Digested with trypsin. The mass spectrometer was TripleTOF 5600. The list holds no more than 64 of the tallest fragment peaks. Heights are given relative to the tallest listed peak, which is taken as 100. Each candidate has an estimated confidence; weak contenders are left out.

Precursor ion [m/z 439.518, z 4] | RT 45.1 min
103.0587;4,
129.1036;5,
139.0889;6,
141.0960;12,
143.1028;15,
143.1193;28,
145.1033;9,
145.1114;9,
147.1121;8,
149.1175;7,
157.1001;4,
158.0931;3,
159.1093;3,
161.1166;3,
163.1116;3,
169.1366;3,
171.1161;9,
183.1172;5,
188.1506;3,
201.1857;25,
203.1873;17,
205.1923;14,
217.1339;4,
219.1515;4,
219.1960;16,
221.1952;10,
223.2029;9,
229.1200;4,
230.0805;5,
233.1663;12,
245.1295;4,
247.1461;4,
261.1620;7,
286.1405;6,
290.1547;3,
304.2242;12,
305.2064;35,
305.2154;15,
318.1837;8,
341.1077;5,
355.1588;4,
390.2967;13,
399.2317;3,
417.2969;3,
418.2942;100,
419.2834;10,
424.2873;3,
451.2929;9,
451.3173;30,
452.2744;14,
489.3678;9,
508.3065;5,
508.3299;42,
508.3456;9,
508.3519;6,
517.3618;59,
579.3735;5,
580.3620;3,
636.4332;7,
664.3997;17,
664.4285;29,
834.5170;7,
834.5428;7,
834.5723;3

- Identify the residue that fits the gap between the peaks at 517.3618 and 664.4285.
  Gap 147.0667: phenylalanine (F), residue mass 147.0684.

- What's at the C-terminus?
  That is lysine (K).

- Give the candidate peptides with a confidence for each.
  (itraq8)-LVFLGLDNAGK(itraq8)
Confidence: 99%

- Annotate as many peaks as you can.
  * 286.1405 = int. GLD
* 390.2967 = a1
* 418.2942 = b1
* 451.3173 = y1
* 489.3678 = a2
* 508.3299 = y2
* 517.3618 = b2
* 579.3735 = y3
* 636.4332 = a3
* 664.4285 = b3
* 834.5428 = b5